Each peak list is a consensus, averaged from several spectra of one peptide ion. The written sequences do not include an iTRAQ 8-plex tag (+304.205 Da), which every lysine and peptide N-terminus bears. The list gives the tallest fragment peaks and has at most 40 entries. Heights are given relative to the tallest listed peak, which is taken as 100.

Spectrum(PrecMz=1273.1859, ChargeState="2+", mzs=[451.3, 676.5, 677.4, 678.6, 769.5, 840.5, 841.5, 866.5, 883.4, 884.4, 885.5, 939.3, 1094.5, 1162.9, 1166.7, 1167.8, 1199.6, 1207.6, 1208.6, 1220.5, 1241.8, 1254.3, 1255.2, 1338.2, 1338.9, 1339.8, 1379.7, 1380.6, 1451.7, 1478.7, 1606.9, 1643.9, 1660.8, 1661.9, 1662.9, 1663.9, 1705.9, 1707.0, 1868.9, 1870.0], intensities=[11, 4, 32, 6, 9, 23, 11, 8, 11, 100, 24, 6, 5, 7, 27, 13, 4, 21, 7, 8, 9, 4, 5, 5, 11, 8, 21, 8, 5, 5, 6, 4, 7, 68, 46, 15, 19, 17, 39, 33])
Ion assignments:
mz,ion
451.3,y1
677.4,y3
840.5,y4
1166.7,y7
1338.9,y9
1451.7,y10
1661.9,y12
769.5,b4
884.4,b5
1094.5,b7
1207.6,b8
1379.7,b10
1478.7,b11
1606.9,b12
1705.9,b13
1868.9,b14
1643.9,y12-H2O
866.5,b5-H2O
678.6,y3 isotope
841.5,y4 isotope
885.5,b5 isotope
1167.8,y7 isotope
1208.6,b8 isotope
1339.8,y9 isotope
1380.6,b10 isotope
1662.9,y12 isotope
1707.0,b13 isotope
1870.0,b14 isotope
Putative peptide: ATYEDPLLGDVQVYPEK
Certainty: very high
Could also be: n/a
Elemental formula: C102[13C]14H181N25[15N]2O36 | Calculated mass: 2544.3573 Da | Bonds covered: 10 of 16 | From protein: Elongation factor 2 (LOS1, Q9ASR1)

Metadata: The sample was taken from Arabidopsis thaliana. Fragmented by CID. Low-resolution MS/MS; allow 0.5 m/z on fragment masses.